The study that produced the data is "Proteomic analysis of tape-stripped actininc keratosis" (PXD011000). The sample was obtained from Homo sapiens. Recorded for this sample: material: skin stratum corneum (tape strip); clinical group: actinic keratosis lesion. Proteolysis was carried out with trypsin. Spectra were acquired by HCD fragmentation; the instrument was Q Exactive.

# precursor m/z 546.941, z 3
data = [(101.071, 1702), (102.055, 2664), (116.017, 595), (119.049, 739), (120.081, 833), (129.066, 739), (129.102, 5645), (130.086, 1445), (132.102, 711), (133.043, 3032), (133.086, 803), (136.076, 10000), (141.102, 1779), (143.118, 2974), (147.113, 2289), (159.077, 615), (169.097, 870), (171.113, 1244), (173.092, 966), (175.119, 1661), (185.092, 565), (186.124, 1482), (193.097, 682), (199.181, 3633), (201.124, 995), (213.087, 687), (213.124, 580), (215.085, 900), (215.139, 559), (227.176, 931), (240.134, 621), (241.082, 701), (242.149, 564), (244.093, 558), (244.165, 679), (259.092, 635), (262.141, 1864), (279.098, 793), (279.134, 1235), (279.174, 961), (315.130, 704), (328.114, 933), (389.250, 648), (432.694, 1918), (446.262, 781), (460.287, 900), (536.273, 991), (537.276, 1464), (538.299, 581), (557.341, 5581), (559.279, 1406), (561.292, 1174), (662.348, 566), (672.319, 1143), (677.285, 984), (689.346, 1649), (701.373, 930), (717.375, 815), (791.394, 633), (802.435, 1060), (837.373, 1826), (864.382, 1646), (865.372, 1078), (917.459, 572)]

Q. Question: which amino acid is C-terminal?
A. K, lysine.

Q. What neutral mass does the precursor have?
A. 1637.801 Da, the result of (m/z minus 1.00728) times 3.

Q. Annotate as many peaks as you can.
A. y1+ (147.113), y2+ (262.141), y4+ (446.262), y5+ (561.292), y6+ (689.346), y7+ (802.435), y8+ (917.459), b1+ (186.124), b5+ (559.279), b7+ (837.373), y1-H2O+ (129.102), y1-NH3+ (130.086), y6-NH3+ (672.319), int QDA (315.130), imm Q (101.071), imm Y (136.076)

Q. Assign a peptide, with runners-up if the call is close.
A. [Carbamidomethyl]-KTGSQYDIQDAIDK
Confidence: high

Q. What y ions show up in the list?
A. y1, y2, y4, y5, y6, y7 and y8.

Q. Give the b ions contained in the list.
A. b1, b5 and b7.

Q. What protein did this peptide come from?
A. Desmoplakin (DSP, P15924), residues 2523 to 2536.

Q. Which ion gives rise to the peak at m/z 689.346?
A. m/z 689.346 is y6+: the last 6 residues (QDAIDK), charge 1+.